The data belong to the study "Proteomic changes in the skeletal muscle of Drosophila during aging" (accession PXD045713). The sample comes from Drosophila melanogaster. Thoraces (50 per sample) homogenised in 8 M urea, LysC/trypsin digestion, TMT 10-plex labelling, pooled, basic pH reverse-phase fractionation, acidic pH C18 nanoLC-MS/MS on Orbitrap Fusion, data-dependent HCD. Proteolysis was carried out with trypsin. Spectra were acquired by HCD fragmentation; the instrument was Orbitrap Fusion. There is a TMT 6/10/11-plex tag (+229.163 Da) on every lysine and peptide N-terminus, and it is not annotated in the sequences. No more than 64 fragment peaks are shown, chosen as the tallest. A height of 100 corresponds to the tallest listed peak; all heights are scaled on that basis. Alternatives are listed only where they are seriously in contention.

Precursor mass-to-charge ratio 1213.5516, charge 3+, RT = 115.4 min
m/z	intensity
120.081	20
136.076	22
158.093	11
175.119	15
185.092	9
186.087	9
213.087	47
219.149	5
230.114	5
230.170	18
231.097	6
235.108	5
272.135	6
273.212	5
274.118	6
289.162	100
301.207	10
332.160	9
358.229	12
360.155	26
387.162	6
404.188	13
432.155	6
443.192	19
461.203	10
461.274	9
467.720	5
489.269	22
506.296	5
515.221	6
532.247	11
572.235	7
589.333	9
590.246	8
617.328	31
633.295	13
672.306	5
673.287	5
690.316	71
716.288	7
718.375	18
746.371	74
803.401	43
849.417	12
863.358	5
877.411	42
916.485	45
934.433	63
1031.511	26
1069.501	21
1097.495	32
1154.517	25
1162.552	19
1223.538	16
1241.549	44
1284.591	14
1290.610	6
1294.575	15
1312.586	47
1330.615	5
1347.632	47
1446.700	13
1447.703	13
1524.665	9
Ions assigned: 175.119 -> y1 | 289.162 -> y3 | 404.188 -> y4 | 532.247 -> y5 | 633.295 -> y6 | 690.316 -> y7 | 803.401 -> y8 | 916.485 -> y9 | 1031.511 -> y10 | 1162.552 -> y11 | 1290.610 -> y12 | 1347.632 -> y13 | 1446.700 -> y14 | 301.207 -> b1 | 358.229 -> b2 | 489.269 -> b3 | 617.328 -> b4 | 746.371 -> b5 | 877.411 -> b6 | 934.433 -> b7 | 1097.495 -> b8 | 1154.517 -> b9 | 1241.549 -> b10 | 1312.586 -> b11 | 1524.665 -> b13 | 158.093 -> y1-NH3 | 272.135 -> y3-NH3 | 387.162 -> y4-NH3 | 515.221 -> y5-NH3 | 672.306 -> y7-H2O | 673.287 -> y7-NH3 | 1330.615 -> y13-NH3 | 1223.538 -> b10-H2O | 1294.575 -> b11-H2O | 273.212 -> a1 | 461.274 -> a3 | 589.333 -> a4 | 718.375 -> a5 | 849.417 -> a6 | 1069.501 -> a8 | 1284.591 -> a11 | 185.092 -> int(PD-CO) | 186.087 -> int(GQ) | 213.087 -> int(PD) | 230.114 -> int(TQ) | 231.097 -> int(TE) | 235.108 -> int(SF) | 360.155 -> int(PDF) | 432.155 -> int(GQMD) | 461.203 -> int(PDFT) | 590.246 -> int(PDFTE) | 120.081 -> imm. F | 136.076 -> imm. Y | 230.170 -> cleaved tag | 1447.703 -> y14 iso1
Candidates:
#1 AGMQEMGYGSAPDFTEGSFVGQMDILGTQDGGR (very high)
Mods: only the fixed ones
Chemical formula: C151[13C]4H237N40[15N]O54S3
Monoisotopic mass: 3637.6326 Da
Mass error: +0.1 ppm
Intensity explained: 95%
Backbone bonds with an ion: 25 of 32
Order taken from the database: P12-D13, F14-F19